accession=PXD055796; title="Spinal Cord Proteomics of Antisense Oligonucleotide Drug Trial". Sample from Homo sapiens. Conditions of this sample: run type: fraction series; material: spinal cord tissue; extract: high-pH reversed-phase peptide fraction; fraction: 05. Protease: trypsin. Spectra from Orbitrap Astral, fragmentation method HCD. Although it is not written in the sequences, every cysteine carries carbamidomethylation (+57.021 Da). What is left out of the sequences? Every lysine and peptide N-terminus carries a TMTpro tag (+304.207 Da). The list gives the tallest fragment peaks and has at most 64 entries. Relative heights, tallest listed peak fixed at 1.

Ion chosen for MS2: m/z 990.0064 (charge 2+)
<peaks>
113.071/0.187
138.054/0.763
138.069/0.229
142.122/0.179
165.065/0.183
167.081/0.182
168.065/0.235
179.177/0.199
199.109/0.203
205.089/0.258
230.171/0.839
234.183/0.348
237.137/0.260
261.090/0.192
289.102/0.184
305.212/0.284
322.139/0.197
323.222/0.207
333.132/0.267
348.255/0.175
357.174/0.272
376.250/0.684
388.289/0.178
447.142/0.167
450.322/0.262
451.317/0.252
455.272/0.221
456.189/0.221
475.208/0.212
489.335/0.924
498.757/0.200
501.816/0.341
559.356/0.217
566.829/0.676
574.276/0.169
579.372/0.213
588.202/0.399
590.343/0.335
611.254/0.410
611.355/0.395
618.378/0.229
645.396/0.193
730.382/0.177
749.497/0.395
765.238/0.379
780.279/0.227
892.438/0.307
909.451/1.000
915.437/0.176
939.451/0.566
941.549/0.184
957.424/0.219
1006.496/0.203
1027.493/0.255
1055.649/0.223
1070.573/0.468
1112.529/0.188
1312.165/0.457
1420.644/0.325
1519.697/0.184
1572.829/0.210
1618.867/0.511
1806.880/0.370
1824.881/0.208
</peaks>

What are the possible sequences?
{"ALEMCPSCFQK": "99%"}

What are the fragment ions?
tag ion 305.21, a1 348.26, b1 376.25, y1 451.32, b2 489.34, y2 579.37, b3 618.38, b5 909.45, b6 1006.50, y6 1070.57

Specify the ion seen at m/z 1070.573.
The annotation at m/z 1070.573 is y6, which stands for the last 6 residues (PSCFQK), charge 1+.